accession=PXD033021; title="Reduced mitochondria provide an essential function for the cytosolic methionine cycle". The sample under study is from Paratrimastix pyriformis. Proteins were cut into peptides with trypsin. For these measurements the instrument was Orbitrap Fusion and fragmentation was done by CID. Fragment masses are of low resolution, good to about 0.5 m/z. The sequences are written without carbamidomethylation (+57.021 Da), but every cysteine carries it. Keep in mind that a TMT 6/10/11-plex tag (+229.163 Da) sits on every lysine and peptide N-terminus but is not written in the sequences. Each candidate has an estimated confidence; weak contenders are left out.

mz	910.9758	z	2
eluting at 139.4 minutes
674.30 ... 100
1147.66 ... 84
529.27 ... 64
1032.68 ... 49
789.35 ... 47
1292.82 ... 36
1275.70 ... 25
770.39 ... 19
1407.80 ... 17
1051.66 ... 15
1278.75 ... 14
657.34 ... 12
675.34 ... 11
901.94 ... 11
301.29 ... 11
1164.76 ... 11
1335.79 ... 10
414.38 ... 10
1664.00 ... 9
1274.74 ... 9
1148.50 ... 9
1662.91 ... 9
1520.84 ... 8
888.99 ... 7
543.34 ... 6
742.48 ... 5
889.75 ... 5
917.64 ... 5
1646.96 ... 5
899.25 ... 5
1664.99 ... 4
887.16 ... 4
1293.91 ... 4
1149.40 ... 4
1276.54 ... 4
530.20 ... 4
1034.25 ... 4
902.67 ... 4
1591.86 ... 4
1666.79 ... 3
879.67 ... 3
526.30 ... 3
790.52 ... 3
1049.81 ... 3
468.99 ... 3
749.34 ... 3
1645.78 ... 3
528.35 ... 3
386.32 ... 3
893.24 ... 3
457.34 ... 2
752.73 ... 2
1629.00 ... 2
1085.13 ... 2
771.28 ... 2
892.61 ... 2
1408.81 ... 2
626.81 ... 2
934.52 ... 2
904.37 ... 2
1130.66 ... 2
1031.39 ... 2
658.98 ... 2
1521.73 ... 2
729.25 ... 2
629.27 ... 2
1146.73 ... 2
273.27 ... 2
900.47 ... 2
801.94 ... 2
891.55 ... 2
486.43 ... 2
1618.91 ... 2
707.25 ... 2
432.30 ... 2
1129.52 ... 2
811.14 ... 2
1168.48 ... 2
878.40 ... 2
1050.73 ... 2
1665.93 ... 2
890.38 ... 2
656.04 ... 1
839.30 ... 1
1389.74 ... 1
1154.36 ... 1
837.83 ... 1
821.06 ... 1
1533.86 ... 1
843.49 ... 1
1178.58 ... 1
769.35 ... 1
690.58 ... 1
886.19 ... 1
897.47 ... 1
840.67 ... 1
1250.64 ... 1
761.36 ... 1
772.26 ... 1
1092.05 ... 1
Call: AIDQLFDDMGPTLR (confidence 0.99)
PTMs: only the fixed ones | Theoretical neutral mass: 1819.9341 Da | Error: +1.6 ppm | Matched intensity: 79% | Bonds covered: 11 of 13 | Taxon: Paratrimastix pyriformis | Order not shown by the fragments: P11-L13
Explained peaks: y5 at 543.34; y6 +M at 674.30; y7 +D at 789.35; y8 +D at 904.37; y9 +F at 1051.66; y10 +L at 1164.76; y11 +Q at 1292.82; y12 +D at 1407.80; y13 +I at 1520.84; b1 +A at 301.29; b2 +I at 414.38; b3 +D at 529.27; b5 +QL at 770.39; b6 +F at 917.64; b7 +D at 1032.68; b8 +D at 1147.66; b9 +M at 1278.75; b10 +G at 1335.79; b13 +PTL at 1646.96; y11-18 at 1274.74; y11-17 at 1275.70; b13-18 at 1629.00; a5 at 742.48; b4 or y6-17 at 657.34; precursor-18^2 at 901.94; b3 M+1 at 530.20; y6 M+1 at 675.34; b5 M+1 at 771.28; y7 M+1 at 790.52; b8 M+1 at 1148.50; y11-17 M+1 at 1276.54; y11 M+1 at 1293.91; y12 M+1 at 1408.81; y13 M+1 at 1521.73